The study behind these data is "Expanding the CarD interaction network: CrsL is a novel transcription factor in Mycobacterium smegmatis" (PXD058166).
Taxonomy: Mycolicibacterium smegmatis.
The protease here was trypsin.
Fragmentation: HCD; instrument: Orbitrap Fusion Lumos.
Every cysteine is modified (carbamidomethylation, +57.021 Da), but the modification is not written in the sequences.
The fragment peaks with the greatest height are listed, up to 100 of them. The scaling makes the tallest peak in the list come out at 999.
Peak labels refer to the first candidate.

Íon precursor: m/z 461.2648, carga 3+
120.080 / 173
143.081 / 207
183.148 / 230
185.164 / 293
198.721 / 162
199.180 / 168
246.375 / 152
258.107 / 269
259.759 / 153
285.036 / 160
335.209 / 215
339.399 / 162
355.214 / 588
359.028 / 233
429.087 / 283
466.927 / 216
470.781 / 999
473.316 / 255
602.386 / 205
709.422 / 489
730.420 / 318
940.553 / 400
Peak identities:
473.316 → y4
730.420 → y6 +EQ
940.553 → y8 +PI
470.781 → y8^2+
143.081 → b2 +AA
258.107 → b3 +D
Likeliest peptide: AADALPIEQVAKR (strong)
Modifications: none
Elemental formula: C60H104N18O19
Calculated mass: 1380.7725 Da
Error: +0.0 ppm
Intensity explained: 39%
Bonds covered: 5 of 12
Source protein: F420-dependent glucose-6-phosphate dehydrogenase (fgd, A0QQJ4)
Residues: 271-283
Observed mass: 1380.773 Da
Residues whose order the peaks leave open: A4-L5, P6-I7, E8-Q9, V10-R13